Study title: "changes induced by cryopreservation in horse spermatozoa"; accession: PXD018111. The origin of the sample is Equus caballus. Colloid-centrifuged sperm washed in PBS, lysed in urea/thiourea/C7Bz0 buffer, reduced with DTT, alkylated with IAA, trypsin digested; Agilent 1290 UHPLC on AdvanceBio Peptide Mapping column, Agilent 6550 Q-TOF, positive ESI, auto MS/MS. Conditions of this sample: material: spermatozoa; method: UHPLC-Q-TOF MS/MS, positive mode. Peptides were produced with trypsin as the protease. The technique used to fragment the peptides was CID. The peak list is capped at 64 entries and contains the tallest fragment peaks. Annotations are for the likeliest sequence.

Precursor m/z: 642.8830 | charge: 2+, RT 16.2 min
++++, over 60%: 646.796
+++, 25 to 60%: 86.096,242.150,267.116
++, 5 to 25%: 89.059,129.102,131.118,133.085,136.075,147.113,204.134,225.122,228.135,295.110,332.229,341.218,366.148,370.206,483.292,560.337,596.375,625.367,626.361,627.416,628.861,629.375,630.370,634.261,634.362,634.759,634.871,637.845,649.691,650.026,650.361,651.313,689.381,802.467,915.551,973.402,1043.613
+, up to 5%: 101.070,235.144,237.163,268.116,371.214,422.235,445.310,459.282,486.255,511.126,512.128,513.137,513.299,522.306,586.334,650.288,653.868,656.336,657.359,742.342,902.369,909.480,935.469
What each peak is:
147.113: y1 +K
204.134: y2 +G
332.229: y3 +K
445.310: y4 +L
560.337: y5 +D
689.381: y6 +E
802.467: y7 +I
915.551: y8 +L
1043.613: y9 +Q
522.306: y9^2
586.334: y10^2 +Q
242.150: b2 +LQ
370.206: b3 +Q
483.292: b4 +L
596.375: b5 +I
129.102: y1-18
513.299: y9-18^2
225.122: b2-17
634.362: prec-17^2
486.255: int(EDLK)
86.096: imm L/I
101.070: imm Q
Proposed peptide: LQQLIEDLKGK
How sure: 99%
Alternative assignments: n/a
Mods: none; Molecular formula: C57H101N15O18; Calculated monoisotopic mass: 1283.7449 Da; Precursor error: +5.1 ppm; Explained intensity: 34%; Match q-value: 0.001; Organism: Equus caballus